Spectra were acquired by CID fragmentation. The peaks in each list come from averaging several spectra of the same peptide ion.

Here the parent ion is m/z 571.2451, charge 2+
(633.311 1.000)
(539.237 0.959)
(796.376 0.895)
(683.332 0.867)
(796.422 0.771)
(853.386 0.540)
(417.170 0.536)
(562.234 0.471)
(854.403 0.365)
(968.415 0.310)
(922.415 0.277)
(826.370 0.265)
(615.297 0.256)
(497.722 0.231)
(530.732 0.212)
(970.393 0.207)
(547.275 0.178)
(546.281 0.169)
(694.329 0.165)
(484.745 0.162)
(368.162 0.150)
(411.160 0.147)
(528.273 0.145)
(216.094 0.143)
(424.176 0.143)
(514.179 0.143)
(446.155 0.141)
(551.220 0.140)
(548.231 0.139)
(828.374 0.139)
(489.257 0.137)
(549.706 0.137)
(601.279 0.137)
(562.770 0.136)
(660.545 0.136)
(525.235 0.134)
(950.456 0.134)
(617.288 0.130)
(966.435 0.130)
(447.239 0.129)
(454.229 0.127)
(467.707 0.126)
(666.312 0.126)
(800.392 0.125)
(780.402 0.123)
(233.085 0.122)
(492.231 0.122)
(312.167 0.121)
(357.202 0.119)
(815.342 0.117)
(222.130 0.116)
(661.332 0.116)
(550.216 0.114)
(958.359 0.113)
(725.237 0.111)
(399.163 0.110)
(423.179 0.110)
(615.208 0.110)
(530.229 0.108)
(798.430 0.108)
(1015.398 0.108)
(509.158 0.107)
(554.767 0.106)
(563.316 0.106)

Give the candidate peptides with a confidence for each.
(+42.01)-MN(+0.98)GYSEIER 99%

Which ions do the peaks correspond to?
546.28 [y4], 633.31 [y5], 796.38 [y6], 853.39 [y7], 968.42 [y8], 509.16 [b4], 725.24 [b6], 528.27 [y4-H2O], 615.30 [y5-H2O], 562.23 [p-H2O(2+)], 854.40 [y7+i]